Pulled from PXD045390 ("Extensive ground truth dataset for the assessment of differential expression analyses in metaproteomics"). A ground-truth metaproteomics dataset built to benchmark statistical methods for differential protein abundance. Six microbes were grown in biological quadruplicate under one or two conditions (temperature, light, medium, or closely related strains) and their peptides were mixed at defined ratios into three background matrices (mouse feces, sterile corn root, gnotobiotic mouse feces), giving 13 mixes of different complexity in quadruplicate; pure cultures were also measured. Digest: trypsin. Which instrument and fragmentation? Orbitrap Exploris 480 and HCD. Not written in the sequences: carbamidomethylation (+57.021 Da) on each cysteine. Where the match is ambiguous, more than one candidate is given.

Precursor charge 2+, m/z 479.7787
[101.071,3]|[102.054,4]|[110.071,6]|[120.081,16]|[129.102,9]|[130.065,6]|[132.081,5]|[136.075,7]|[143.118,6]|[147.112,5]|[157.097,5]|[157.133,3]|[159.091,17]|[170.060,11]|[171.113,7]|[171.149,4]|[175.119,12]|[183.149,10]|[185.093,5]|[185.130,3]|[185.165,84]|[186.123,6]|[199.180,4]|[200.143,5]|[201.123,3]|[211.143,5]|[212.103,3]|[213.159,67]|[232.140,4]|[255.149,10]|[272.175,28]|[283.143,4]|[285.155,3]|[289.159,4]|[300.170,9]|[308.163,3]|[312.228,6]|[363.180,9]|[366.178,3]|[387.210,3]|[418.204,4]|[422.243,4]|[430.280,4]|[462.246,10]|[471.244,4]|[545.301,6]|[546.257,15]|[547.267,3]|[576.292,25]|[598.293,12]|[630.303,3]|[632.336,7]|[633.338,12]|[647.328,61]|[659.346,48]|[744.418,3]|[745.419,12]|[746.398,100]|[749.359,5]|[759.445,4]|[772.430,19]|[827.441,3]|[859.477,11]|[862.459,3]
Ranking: {"VLVANVMGR": 0.99}
Modifications: none
Chemical formula: C41H75N13O11S
Calculated mass: 957.5430 Da
Intensity explained: 52%
Bond coverage: 8 of 8
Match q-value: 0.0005
Order not shown by the fragments: none
Fragment annotation: y1 at 175.119; y2 at 232.140; y3 at 363.180; y4 at 462.246; y5 at 576.292; y6 at 647.328; y7 at 746.398; y8 at 859.477; b2 at 213.159; b3 at 312.228; y6-NH3 at 630.303; a2 at 185.165; int. VA-CO at 143.118; int. VA at 171.113; int. VAN at 285.155